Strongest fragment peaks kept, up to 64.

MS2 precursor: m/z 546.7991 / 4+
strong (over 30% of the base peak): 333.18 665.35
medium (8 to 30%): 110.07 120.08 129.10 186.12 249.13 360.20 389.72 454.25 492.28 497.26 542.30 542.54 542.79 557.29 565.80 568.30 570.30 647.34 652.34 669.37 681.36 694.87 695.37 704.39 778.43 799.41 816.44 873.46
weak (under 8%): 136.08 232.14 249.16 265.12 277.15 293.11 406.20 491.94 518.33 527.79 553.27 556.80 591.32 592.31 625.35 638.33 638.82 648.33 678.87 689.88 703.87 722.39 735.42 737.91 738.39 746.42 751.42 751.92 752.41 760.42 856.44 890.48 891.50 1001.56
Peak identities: 232.14 is y2 +GR | 360.20 is y3 +Q | 497.26 is y4 +H | 249.13 is y4^2 | 568.30 is y5 +A | 665.35 is y6 +P | 333.18 is y6^2 | 778.43 is y7 +L | 389.72 is y7^2 | 891.50 is y8 +L | 527.79 is y9^2 +Y | 592.31 is y10^2 +E | 570.30 is b5 | 669.37 is b6 +V | 816.44 is b7 +F | 873.46 is b8 +G | 1001.56 is b9 +K | 565.80 is b10^2 +E | 647.34 is b11^2 +Y | 703.87 is b12^2 +L | 760.42 is b13^2 +L | 648.33 is y6-17 | 553.27 is b5-17 | 652.34 is b6-17 | 799.41 is b7-17 | 856.44 is b8-17 | 492.28 is b9-18^2 | 556.80 is b10-18^2 | 557.29 is b10-17^2 | 638.33 is b11-18^2 | 638.82 is b11-17^2 | 694.87 is b12-18^2 | 695.37 is b12-17^2 | 751.42 is b13-18^2 | 542.30 is prec-18^4 | 542.54 is prec-17^4 | 186.12 is internal GK | 249.16 is internal YL-28 | 265.12 is internal EY-28 | 277.15 is internal YL | 293.11 is internal EY | 406.20 is internal EYL | 110.07 is Imm-H | 120.08 is Imm-F | 136.08 is Imm-Y | 542.79 is prec-17^4+i | 751.92 is b13-18^2+i
Best hit: QAVRDVFGKEYLLPAHQGR, 99%
Elemental formula: C98H154N30O27 | Theoretical neutral mass: 2183.1600 Da | Bonds covered: 13 of 18 | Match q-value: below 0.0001 | Protein: Tryptophanase (Amuc_1995, B2UP35) | Organism: Akkermansia muciniphila | Observed mass: 2183.167 Da

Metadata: The specimen is from Akkermansia muciniphila ATCC BAA-835. The sample: strain: MucT (ATCC BAA-835); material: cells; medium: basal medium; treatment: vehicle control; time: 12 h. Enzymatic digestion was performed using trypsin. Spectra from Orbitrap Exploris 480, fragmentation method HCD.